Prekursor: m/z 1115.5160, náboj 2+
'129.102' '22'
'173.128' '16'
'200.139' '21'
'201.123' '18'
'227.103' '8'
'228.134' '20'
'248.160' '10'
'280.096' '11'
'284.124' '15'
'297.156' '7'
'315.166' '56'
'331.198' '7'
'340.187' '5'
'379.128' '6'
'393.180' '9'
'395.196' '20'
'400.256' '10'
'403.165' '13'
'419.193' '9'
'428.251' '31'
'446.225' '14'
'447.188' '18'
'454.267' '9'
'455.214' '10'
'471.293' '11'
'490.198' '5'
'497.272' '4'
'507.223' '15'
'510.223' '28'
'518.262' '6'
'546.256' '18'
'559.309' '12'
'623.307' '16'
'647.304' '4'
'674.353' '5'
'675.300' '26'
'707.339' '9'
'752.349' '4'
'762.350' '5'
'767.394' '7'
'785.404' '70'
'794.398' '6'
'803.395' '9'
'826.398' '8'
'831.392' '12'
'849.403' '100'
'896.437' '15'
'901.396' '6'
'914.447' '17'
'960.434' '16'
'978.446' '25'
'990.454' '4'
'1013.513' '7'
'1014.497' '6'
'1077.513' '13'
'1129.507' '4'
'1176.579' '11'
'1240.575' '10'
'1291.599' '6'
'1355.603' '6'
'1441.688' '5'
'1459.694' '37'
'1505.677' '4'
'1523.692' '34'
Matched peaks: 129.102 [y1-H2O], 173.128 [a2], 200.139 [NL-CO internal], 201.123 [b2], 227.103 [EP internal], 228.134 [NL internal], 248.160 [y2], 280.096 [C[+47.9847]K internal], 284.124 [PAD internal], 297.156 [b3-H2O], 315.166 [b3], 331.198 [y3-CH4SO], 340.187 [PEI internal], 379.128 [NLC[+47.9847] internal], 393.180 [LC[+47.9847]K internal], 395.196 [y3], 400.256 [a4], 428.251 [b4], 446.225 [y4-CH4SO], 447.188 [PADY internal], 455.214 [VEPE internal], 507.223 [NLC[+47.9847]K internal], 510.223 [y4], 546.256 [PADYV internal], 559.309 [y5-CH4SO], 623.307 [y5], 675.300 [PADYVE internal], 707.339 [b6], 752.349 [y6], 762.350 [y13^2], 785.404 [y7-CH4SO], 794.398 [y14-CH4SO^2], 826.398 [y14^2], 831.392 [y7-H2O], 849.403 [y7], 914.447 [y8-CH4SO], 960.434 [y8-H2O], 978.446 [y8], 990.454 [b9], 1013.513 [y9-CH4SO], 1077.513 [y9], 1176.579 [y10-CH4SO], 1240.575 [y10], 1291.599 [y11-CH4SO], 1355.603 [y11], 1459.694 [y13-CH4SO], 1505.677 [y13-H2O], 1523.692 [y13]
Peptide call: TVNLC[+47.9847]KPADYVEPEIDM[+15.9949]TK
Match confidence: likely
Precursor neutral mass: 2229.017 Da

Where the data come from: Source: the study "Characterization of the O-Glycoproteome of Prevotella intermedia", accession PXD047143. Species of origin: Prevotella intermedia ATCC 25611 = DSM 20706. Sample details: strain: ATCC 25611. Proteolysis was carried out with trypsin. The peptides were measured on Orbitrap Fusion Lumos.